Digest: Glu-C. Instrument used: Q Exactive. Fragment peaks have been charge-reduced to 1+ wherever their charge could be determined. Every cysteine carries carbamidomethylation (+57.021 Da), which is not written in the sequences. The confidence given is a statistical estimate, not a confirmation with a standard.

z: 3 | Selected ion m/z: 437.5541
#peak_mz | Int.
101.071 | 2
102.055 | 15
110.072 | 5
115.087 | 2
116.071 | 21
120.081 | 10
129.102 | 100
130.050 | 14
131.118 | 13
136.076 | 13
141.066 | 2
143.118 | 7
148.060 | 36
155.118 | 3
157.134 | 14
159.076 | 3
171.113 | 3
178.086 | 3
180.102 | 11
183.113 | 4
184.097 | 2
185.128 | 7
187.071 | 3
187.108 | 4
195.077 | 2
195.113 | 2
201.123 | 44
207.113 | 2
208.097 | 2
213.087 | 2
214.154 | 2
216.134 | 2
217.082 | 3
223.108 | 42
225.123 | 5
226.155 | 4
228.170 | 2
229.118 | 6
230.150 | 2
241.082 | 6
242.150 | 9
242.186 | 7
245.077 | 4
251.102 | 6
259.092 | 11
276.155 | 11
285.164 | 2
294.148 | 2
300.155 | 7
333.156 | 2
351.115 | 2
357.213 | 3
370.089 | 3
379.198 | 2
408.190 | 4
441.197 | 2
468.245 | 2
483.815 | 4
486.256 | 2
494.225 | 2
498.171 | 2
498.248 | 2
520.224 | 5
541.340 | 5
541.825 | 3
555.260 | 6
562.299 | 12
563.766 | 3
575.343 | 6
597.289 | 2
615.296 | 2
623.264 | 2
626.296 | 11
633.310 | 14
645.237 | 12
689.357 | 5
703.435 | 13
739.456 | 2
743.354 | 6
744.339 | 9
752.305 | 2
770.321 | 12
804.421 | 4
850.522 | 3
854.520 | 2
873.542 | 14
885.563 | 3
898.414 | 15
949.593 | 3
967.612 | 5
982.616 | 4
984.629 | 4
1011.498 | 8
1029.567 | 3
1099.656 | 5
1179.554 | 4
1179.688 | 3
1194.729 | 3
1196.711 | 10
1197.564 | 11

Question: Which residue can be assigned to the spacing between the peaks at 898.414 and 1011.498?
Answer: The gap equals 113.084 and corresponds to leucine or isoleucine (L/I), which has a residue mass of 113.084.

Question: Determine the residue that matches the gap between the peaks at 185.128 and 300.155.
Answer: For a gap of 115.027, the match is aspartate (D), with residue mass 115.027.

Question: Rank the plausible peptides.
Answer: IADIKSKYDEE
Probability: 99%

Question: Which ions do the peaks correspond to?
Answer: {"148.060": "y1 +E", "770.321": "y6", "898.414": "y7 +K", "1011.498": "y8 +I", "563.766": "y9^2 +D", "1197.564": "y10 +A", "185.128": "b2 +IA", "300.155": "b3 +D", "541.340": "b5 +IK", "130.050": "y1-18", "259.092": "y2-18", "752.305": "y6-18", "441.197": "y7-17^2", "1179.554": "y10-18", "157.134": "a2", "357.213": "DIK internal", "379.198": "SKY internal", "494.225": "SKYD internal", "102.055": "imm E", "136.076": "imm Y"}